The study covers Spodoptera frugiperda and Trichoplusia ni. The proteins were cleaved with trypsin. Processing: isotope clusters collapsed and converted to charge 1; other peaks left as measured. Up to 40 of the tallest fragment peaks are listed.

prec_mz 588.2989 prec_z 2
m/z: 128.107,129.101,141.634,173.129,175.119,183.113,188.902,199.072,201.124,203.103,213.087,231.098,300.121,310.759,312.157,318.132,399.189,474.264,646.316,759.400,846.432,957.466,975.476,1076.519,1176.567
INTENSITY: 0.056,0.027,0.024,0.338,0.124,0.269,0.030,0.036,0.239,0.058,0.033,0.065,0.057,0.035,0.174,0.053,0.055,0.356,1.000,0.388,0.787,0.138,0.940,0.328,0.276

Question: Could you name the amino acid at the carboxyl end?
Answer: The residue is arginine (R).

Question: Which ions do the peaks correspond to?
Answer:
y1 175.119
y4 474.264
y6 646.316
y7 759.400
y8 846.432
y9 975.476
y10 1076.519
b2 201.124
y9-H2O 957.466
b2-H2O 183.113
b3-H2O 312.157
b4-H2O 399.189
a2 173.129
int. TE-CO 203.103
int. TE-H2O 213.087
int. TE 231.098
int. TES-H2O 300.121
int. TES 318.132

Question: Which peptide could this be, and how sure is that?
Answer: VTESLGDGLER
Certainty: very strong